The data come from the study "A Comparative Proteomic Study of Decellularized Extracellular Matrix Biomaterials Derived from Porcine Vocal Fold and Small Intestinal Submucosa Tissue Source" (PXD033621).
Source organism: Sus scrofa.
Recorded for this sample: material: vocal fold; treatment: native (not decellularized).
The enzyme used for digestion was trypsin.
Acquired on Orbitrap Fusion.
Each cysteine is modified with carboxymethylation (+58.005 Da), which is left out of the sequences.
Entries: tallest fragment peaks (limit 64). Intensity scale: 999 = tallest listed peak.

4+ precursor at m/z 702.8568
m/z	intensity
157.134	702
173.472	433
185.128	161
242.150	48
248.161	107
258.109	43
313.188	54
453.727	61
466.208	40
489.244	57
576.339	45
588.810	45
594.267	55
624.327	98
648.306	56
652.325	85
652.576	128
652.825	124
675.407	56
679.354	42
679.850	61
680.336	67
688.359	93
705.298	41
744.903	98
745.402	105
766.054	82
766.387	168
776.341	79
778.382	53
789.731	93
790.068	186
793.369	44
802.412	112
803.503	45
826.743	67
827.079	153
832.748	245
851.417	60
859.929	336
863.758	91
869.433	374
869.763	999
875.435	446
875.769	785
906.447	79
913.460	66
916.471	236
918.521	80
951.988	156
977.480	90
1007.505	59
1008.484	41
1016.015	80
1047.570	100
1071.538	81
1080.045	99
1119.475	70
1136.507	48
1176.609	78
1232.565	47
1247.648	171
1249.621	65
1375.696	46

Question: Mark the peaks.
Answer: 248.161 = y2, 576.339 = y5, 675.407 = y6, 803.503 = y7, 918.521 = y8, 1047.570 = y9, 1176.609 = y10, 588.810 = y10++, 1247.648 = y11, 624.327 = y11++, 1375.696 = y12, 688.359 = y12++, 744.903 = y13++, 802.412 = y14++, 859.929 = y15++, 916.471 = y16++, 951.988 = y17++, 1016.015 = y18++, 1080.045 = y19++, 766.054 = y20+++, 789.731 = y21+++, 832.748 = y22+++, 875.435 = y23+++, 185.128 = b2, 313.188 = b3, 778.382 = b7, 906.447 = b8, 453.727 = b8++, 977.480 = b9, 489.244 = b9++, 679.354 = y12-H2O++, 679.850 = y12-NH3++, 851.417 = y15-NH3++, 1007.505 = y18-NH3++, 1071.538 = y19-NH3++, 157.134 = a2, 242.150 = int(LQ), 258.109 = int(QE), 466.208 = int(QEAH), 745.402 = y13++ 13C, 766.387 = y20+++ 13C, 790.068 = y21+++ 13C, 875.769 = y23+++ 13C

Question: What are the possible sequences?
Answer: ALQEAHQQALDDLQAEEDKVNTLTK - secure